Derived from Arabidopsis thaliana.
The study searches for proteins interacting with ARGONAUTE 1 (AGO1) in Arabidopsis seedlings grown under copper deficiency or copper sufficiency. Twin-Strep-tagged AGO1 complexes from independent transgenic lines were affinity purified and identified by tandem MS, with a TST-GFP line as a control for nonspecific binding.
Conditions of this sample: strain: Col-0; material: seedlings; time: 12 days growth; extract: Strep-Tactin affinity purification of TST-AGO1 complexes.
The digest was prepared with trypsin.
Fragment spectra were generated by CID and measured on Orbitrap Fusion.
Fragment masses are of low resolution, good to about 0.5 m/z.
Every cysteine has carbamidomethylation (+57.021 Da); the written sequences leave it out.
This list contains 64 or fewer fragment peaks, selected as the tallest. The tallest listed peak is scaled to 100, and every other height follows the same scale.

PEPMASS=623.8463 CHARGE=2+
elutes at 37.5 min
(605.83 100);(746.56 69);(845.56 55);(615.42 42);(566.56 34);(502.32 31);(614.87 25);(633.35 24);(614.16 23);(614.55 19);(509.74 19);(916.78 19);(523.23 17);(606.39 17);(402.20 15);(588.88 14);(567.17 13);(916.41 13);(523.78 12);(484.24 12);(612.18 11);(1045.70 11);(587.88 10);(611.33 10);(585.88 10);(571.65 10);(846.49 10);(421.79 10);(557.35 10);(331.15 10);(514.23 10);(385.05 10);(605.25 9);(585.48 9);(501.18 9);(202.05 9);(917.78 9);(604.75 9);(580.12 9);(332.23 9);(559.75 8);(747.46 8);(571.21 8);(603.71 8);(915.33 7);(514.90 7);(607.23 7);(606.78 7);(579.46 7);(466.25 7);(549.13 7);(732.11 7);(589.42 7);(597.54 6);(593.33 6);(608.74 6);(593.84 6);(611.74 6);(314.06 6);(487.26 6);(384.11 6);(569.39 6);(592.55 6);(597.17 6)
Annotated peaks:
* 746.56 = y7
* 845.56 = y8
* 502.32 = y5
* 614.87 = precursor-H2O++
* 633.35 = y6
* 614.16 = b6
* 916.78 = y9
* 402.20 = b4
* 484.24 = b5-NH3
* 1045.70 = y10
* 846.49 = y8 13C
* 331.15 = b3
* 385.05 = b4-NH3
* 501.18 = b5
* 202.05 = b2
* 917.78 = y9 13C
* 747.46 = y7 13C
* 915.33 = b9
* 314.06 = b3-NH3
* 384.11 = b4-H2O
Sequence: SNEAVLMGIGKK (99%)
Theoretical neutral mass: 1245.6751 Da
Precursor mass error: +2.4 ppm
Intensity explained: 40%
Bonds covered: 7 of 11
Observed mass: 1245.678 Da
Residues the ladder does not order: S1-N2, G8-I9, G10-K12